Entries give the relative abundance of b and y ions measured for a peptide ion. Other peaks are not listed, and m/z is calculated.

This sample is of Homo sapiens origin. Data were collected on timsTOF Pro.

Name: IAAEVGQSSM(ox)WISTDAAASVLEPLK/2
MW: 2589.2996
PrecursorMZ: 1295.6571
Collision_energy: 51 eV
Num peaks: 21
357.250 100 y3
385.208 44 b4
484.277 35 b5
486.292 42 y4
541.298 30 b6
599.376 24 y5
669.357 10 b7
698.445 40 y6
756.389 25 b8
785.477 31 y7
843.421 35 b9
856.514 19 y8
927.551 32 y9
990.456 30 b10
998.588 18 y10
1113.615 15 y11
1176.535 7 b11
1289.620 9 b12
1301.695 7 y13
1376.651 8 b13
1414.779 24 y14

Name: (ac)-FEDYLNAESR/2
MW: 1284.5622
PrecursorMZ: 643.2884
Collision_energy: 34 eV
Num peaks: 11
262.151 57 y2
319.129 33 b2
434.156 100 b3
462.231 68 y4
576.274 8 y5
597.219 9 b4
689.358 79 y6
710.303 55 b5
852.421 18 y7
967.448 30 y8
1096.491 17 y9

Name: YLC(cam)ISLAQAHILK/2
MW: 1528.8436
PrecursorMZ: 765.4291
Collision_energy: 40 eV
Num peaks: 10
373.281 81 y3
437.185 77 b3
581.377 48 y5
709.436 41 y6
780.473 36 y7
893.557 80 y8
980.589 73 y9
1093.673 100 y10
1157.577 41 b10
1270.661 34 b11

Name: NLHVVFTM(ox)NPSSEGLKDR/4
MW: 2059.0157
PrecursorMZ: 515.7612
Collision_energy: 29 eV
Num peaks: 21
290.146 23 y2
359.198 12 y6²⁺
365.193 100 b3
402.714 22 y7²⁺
418.241 46 y3
446.230 83 y8²⁺
464.262 74 b4
494.757 40 y9²⁺
531.325 15 y4
551.778 45 y10²⁺
563.330 53 b5
588.346 60 y5
625.296 30 y11²⁺
675.820 22 y12²⁺
710.398 30 b6
717.389 93 y6
804.421 43 y7
811.446 12 b7
891.453 37 y8
958.482 5 b8
988.506 26 y9

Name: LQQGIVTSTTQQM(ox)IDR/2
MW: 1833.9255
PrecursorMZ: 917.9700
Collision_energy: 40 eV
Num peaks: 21
242.150 52 b2
290.146 44 y2
370.208 72 b3
403.230 48 y3
427.230 91 b4
540.314 89 b5
550.265 28 y4
639.382 100 b6
678.324 55 y5
740.430 35 b7
806.383 48 y6
827.462 8 b8
907.430 42 y7
1008.478 8 y8
1029.557 20 b10
1095.510 38 y9
1196.558 30 y10
1285.675 8 b12
1295.626 82 y11
1465.732 15 y13
1593.790 25 y14

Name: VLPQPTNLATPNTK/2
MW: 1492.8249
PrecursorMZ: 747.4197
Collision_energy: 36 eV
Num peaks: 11
213.160 31 b2
438.271 33 b4
459.256 81 y4
560.304 64 y5
631.341 28 y6
744.425 8 y7
858.468 28 y8
959.516 34 y9
1056.568 100 y10
1184.627 20 y11
1281.680 42 y12

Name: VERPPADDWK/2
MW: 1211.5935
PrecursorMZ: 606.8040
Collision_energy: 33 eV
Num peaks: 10
333.192 42 y2
385.219 51 b3
448.219 49 y3
563.246 31 y4
731.336 28 y6
765.389 37 b7
828.389 14 y7
880.416 100 b8
984.490 28 y8
1066.495 34 b9

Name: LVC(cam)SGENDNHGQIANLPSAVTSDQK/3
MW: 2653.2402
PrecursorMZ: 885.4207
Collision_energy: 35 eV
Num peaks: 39
213.160 89 b2
275.171 53 y2
373.190 54 b3
390.198 37 y3
460.222 54 b4
466.738 100 y9²⁺
477.230 44 y4
578.278 30 y5
580.301 40 y11²⁺
592.243 58 b11²⁺
615.820 49 y12²⁺
646.286 33 b6
656.273 53 b12²⁺
672.362 64 y13²⁺
677.346 22 y6
712.815 27 b13²⁺
748.333 44 b14²⁺
748.384 27 y7
760.329 45 b7
805.355 46 b15²⁺
835.416 26 y8
861.897 90 b16²⁺
875.356 42 b8
932.468 56 y9
989.458 42 b19²⁺
1004.988 73 y19²⁺
1045.552 21 y10
1069.509 31 y20²⁺
1089.516 16 b21²⁺
1098.020 34 y21²⁺
1126.458 37 b10
1133.032 35 b22²⁺
1141.536 35 y22²⁺
1159.595 58 y11
1183.480 29 b11
1221.551 59 y23²⁺
1230.632 68 y12
1271.085 29 y24²⁺
1343.717 29 y13